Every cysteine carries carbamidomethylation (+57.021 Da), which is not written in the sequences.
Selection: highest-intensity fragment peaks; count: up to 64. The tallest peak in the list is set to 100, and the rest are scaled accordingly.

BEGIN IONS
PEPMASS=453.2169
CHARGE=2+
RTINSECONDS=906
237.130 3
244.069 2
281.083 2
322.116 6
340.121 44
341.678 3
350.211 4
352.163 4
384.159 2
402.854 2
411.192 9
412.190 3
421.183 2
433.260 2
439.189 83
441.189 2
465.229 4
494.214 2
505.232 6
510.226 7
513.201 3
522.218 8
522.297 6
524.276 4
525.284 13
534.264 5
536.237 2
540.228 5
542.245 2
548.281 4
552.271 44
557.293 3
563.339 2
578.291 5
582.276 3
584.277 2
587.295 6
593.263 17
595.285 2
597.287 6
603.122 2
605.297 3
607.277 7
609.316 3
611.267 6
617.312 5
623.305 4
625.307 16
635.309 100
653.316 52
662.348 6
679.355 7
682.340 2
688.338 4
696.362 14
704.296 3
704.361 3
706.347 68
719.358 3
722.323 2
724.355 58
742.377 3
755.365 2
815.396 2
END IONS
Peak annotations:
- int. HV, 237.130
- b3, 340.121
- a4, 411.192
- b4-H2O, 421.183
- b4, 439.189
- a5, 524.276
- b5-H2O, 534.264
- b5, 552.271
- b6-H2O, 635.309
- b6, 653.316
- a7, 696.362
- b7-H2O, 706.347
- b7, 724.355
Rank 1: SDHVITAY, good
Modified residues: none | Chemical formula: C40H60N10O14 | Calculated mass: 904.4290 Da | Cleavages seen: 5 of 7 | Protein: Pyruvate dehydrogenase E1 component subunit alpha (PDIGIT_LOCUS7555, A0A9W4UF00) | Organism: Periconia digitata | Termini: one end was not made by the enzyme | Order not fixed by the main ion series: S1-H3

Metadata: The sample originates from Periconia digitata. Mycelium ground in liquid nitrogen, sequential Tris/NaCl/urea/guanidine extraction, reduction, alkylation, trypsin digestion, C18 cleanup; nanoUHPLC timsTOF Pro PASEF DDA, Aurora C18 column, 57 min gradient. The sample: strain: Y3 (CNCM I-4278); material: mycelium. The enzyme used for digestion was trypsin. Acquired on timsTOF Pro.